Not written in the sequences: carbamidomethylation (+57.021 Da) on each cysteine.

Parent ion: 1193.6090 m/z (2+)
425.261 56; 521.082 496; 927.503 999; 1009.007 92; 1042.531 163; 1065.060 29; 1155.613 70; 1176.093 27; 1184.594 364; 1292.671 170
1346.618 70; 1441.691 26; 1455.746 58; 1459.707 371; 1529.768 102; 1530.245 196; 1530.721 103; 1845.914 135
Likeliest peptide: EQLGISTTTYHLDPEYLHIR (very likely)
Elemental formula: C107H164N28O34; Precursor error: +2.9 ppm; Backbone bonds with an ion: 8 of 19; Observed mass: 2385.203 Da; Order not fixed by the main ion series: E1-Q2, L3-I5, S6-T9, P14-L17, H18-R20
Ions assigned: y3 at 425.261 | y7 at 927.503 | y8 at 1042.531 | y9 at 1155.613 | y10 at 1292.671 | y11 at 1455.746 | y15 at 1845.914 | y18++ at 1065.060 | b13 at 1459.707 | b13-H2O at 1441.691 | precursor-H2O++ at 1184.594

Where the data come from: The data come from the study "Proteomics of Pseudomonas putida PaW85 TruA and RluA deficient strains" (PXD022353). The sample under study is from Pseudomonas putida KT2440. Sample conditions: strain: PaW85 (KT2440 isogenic); material: whole cells; genotype: rluA deletion; medium: M9 glucose + casamino acids; time: mid-log phase. Enzyme used for proteolysis: trypsin. The instrument was LTQ Orbitrap XL.